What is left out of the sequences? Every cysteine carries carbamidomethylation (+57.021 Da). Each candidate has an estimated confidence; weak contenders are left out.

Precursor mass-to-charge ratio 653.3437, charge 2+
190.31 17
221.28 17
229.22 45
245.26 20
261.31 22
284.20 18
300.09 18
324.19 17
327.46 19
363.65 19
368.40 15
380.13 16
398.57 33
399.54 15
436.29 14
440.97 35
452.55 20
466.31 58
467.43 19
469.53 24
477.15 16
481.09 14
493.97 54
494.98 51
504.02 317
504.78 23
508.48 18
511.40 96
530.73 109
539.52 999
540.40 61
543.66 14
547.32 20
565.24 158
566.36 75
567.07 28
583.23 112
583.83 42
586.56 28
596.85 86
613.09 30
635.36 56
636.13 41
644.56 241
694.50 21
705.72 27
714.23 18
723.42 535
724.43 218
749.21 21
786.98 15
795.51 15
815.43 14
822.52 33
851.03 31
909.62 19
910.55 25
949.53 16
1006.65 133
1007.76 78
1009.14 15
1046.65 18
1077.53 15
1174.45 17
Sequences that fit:
  IDAPSVPDLHNK | confident, 99%
Modifications: none
Theoretical neutral mass: 1304.6725 Da
Precursor error: +0.3 ppm
Matched intensity: 73%
Bonds covered: 7 of 11
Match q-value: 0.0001
Precursor neutral mass: 1304.673 Da
Fragment ions:
- 261.31: y2
- 511.40: y4
- 723.42: y6
- 822.52: y7
- 1006.65: y9
- 504.02: y9(2+)
- 539.52: y10(2+)
- 596.85: y11(2+)
- 229.22: b2
- 583.23: b6
- 795.51: b8
- 466.31: b5-H2O
- 565.24: b6-H2O
- 644.56: precursor-H2O(2+)
- 467.43: b5-H2O M+1
- 566.36: b6-H2O M+1
- 724.43: y6 M+1
- 1007.76: y9 M+1

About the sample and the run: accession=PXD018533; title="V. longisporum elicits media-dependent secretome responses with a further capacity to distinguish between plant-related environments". The origin of the sample is Verticillium longisporum. Sample details: strain: Vl43; material: culture supernatant (exoproteome); medium: simulated xylem medium; time: 4 days in test medium after 4 days pre-culture. The peptides come from proteins digested with trypsin. Acquisition: CID on LTQ Orbitrap Velos. MS2 resolution: low (0.5 m/z tolerance).